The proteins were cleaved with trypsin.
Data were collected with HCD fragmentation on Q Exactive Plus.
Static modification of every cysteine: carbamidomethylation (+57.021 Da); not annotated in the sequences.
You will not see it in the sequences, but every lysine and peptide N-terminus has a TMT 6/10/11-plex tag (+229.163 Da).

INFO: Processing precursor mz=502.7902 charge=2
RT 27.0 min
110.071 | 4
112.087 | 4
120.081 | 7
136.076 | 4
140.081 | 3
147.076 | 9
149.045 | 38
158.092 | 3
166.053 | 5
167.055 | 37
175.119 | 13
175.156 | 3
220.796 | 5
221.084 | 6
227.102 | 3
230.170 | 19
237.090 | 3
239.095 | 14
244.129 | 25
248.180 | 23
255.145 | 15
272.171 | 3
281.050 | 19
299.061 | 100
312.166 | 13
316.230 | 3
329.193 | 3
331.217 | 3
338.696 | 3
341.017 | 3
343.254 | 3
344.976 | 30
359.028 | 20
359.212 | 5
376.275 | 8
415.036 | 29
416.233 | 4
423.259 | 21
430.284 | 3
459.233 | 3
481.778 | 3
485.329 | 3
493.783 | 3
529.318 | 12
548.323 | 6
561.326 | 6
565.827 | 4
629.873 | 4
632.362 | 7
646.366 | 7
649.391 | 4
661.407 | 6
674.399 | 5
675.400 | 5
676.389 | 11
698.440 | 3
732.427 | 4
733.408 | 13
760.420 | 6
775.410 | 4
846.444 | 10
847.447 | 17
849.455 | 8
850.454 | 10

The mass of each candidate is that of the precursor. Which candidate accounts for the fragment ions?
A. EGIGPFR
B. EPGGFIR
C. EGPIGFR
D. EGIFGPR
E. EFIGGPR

The answer is EGIFGPR, option D.

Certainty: very high
Ions assigned: 230.170 (intact tag), 255.145 (y(2)-NH3), 175.119 (y(1)), 733.408 (b(5)), 312.166 (y(3)-NH3), 529.318 (b(3)), 676.389 (b(4)), 120.081 (Imm-F), 646.366 (y(6)), 359.212 (b(1)), 416.233 (b(2)), 112.087 (Imm-R-NH3), 459.233 (y(4)-NH3), 493.783 (parent-H2O 2+), 158.092 (y(1)-NH3), 331.217 (a(1)), 272.171 (y(2)), 329.193 (y(3))